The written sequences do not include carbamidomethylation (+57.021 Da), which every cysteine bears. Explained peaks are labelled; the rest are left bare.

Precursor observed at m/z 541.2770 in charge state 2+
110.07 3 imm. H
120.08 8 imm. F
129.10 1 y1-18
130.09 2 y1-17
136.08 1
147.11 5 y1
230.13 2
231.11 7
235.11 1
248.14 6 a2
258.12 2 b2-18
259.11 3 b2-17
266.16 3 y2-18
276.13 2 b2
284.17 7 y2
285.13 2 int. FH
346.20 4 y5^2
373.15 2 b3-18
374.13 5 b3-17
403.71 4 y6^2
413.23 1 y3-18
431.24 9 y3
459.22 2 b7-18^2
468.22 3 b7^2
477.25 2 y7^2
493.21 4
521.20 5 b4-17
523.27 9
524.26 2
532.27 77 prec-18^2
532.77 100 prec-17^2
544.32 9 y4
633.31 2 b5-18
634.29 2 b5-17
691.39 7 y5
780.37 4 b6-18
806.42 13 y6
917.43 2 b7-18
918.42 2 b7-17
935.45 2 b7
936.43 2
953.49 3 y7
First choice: QFDFLFHK
Posterior probability: 99%
Close rivals: -
Formula: C54H72N12O12
Calculated monoisotopic mass: 1080.5393 Da
Mass error: +0.2 ppm
Intensity explained: 92%
Order taken from the database: none

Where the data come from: Sample conditions: run type: standard. Frag. method: HCD. Material: synthetic peptides.